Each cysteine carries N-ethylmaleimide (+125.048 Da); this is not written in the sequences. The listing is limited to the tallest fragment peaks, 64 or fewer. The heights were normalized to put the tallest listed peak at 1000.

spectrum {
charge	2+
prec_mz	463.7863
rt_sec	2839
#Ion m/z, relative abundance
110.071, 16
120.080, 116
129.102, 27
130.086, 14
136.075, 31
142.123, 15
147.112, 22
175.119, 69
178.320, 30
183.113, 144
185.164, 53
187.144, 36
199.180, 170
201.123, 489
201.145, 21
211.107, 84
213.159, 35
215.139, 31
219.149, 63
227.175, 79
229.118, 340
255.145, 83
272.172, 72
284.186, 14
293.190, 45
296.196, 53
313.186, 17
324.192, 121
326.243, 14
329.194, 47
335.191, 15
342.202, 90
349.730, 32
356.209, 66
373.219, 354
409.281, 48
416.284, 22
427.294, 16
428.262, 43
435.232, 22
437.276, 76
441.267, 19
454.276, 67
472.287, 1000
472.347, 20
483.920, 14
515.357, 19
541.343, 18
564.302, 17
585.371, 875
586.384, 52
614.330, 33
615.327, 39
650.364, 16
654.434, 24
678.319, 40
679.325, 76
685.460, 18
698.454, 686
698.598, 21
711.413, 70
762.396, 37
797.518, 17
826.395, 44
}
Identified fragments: 175.12 = y1 | 185.16 = internal-VI-CO | 199.18 = internal-II-CO | 201.12 = a2 | 211.11 = b2-H2O | 213.16 = internal-VI | 227.18 = internal-II | 229.12 = b2 | 255.15 = y2-NH3 | 272.17 = y2 | 284.19 = y5-H2O²⁺ | 293.19 = y5²⁺ | 324.19 = b3-H2O | 326.24 = internal-VII | 342.20 = b3 | 349.73 = y6²⁺ | 373.22 = y3 | 427.29 = internal-IIVT | 437.28 = b4-H2O | 454.28 = y4-H2O | 472.29 = y4 | 585.37 = y5 | 698.45 = y6 | 797.52 = y7
Proposed peptide: EVIIVTPR
ID confidence: confident
Molecular formula: C42H75N11O12; Theoretical neutral mass: 925.5597 Da; Precursor mass error: -1.7 ppm; Backbone bonds with an ion: 7 of 7; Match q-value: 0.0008; Organism: Rhodotorula toruloides

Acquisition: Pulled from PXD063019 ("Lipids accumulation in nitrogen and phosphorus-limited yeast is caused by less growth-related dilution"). The study's record names Yarrowia lipolytica and Rhodotorula toruloides. Experimental condition: strain: IFO0880; material: cells; method: label-free data-dependent acquisition, Orbitrap Fusion Lumos. Digestion: trypsin. Fragmentation = HCD.